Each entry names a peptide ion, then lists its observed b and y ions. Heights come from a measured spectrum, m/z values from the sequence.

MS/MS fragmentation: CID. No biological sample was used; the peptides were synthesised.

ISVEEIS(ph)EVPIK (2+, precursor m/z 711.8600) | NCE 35
260.197;60 y2
300.192;20 b3
357.250;630 y3
376.683;10 y6(2+)
429.234;90 b4
433.225;30 y7(2+)
456.318;150 y4
497.746;60 y8(2+)
558.277;100 b5
562.268;120 y9(2+)
585.361;80 y5
611.802;290 y10(2+)
655.318;1000 y11(2+)
671.361;260 b6
752.359;300 y6
838.359;20 b7
865.443;100 y7
967.402;50 b8
994.486;70 y8
1066.470;220 b9
1123.528;110 y9
1163.523;20 b10
1222.597;70 y10
1276.607;100 b11
1309.629;10 y11

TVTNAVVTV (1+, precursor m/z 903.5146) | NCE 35
416.214;12 b4
487.251;136 b5
488.308;25 y5
586.320;605 b6
602.351;37 y6
685.388;1000 b7
703.398;99 y7
786.436;568 b8

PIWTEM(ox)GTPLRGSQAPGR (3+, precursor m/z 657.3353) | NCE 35
211.144;30 b2
397.223;20 b3
498.271;10 b4
519.794;100 y10(2+)
570.318;20 y11(2+)
598.828;60 y12(2+)
627.314;20 b5
672.342;100 y7
736.867;100 y14(2+)
787.391;240 y15(2+)
880.431;1000 y16(2+)
936.973;60 y17(2+)

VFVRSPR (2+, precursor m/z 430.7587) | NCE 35
175.119;428 y1
247.144;1000 b2
258.156;86 y4(2+)
272.172;371 y2
307.690;400 y5(2+)
346.213;86 b3
359.204;771 y3
381.224;486 y6(2+)
502.314;457 b4
515.305;143 y4
589.346;257 b5
614.373;229 y5
686.398;171 b6
761.442;29 y6

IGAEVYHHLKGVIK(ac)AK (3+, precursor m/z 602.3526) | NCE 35
242.150;50 b3
251.173;10 y4(2+)
300.708;30 y5(2+)
329.218;10 y6(2+)
371.193;50 b4
388.255;40 y3
393.266;30 y7(2+)
449.808;50 y8(2+)
454.225;30 b8(2+)
470.261;40 b5
501.340;70 y4
510.767;50 b9(2+)
518.337;200 y9(2+)
574.814;210 b10(2+)
586.867;220 y10(2+)
633.324;20 b6
652.859;30 b12(2+)
657.429;200 y6
668.398;520 y11(2+)
709.401;30 b13(2+)
717.933;360 y12(2+)
770.383;100 b7
782.454;410 y13(2+)
785.524;90 y7
794.454;60 b14(2+)
817.972;440 y14(2+)
829.972;140 b15(2+)
846.483;1000 y15(2+)
898.608;40 y8
907.442;60 b8
1020.526;40 b9
1035.667;40 y9
1172.726;10 y10

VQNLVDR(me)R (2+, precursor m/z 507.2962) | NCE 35
175.119;100 y1
228.134;190 b2
336.711;40 y5(2+)
342.177;110 b3
345.236;1000 y2
393.733;120 y6(2+)
420.240;30 b7(2+)
455.261;170 b4
457.762;40 y7(2+)
460.263;40 y3
554.330;80 b5
559.331;20 y4
669.357;370 b6
672.415;10 y5
839.473;70 b7